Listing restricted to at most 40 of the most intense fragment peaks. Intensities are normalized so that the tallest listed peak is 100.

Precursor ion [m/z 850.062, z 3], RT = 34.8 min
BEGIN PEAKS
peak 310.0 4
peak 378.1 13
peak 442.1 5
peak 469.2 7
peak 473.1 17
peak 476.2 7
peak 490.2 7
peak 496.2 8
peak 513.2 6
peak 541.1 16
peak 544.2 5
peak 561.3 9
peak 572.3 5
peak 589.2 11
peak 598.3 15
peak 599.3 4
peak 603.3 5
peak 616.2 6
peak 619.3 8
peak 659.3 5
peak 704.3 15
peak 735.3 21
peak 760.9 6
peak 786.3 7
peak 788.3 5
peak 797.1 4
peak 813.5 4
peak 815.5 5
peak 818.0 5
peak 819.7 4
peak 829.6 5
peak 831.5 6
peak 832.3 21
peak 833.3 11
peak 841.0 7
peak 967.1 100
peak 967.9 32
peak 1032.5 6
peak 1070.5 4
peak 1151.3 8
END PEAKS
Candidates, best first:
  ETQQEPGEESPVPSEEHLAPETK (60%)
Peak annotations: 469.2 -> b4-H2O; 616.2 -> b5; 619.3 -> y11++; 760.9 -> y14++; 967.1 -> y18++; 1151.3 -> b21++

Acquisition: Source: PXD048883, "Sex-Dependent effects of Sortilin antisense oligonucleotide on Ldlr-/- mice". Sample from Mus musculus. Recorded for this sample: material: aortic arch; genotype: Ldlr knockout; medium: high-fat diet; time: 15 weeks of treatment; treatment: control antisense oligonucleotide (ASO-CT). The peptides come from proteins digested with trypsin. Instrument: Orbitrap Fusion Lumos; fragmentation: CID. Fragment masses are of low resolution, good to about 0.5 m/z.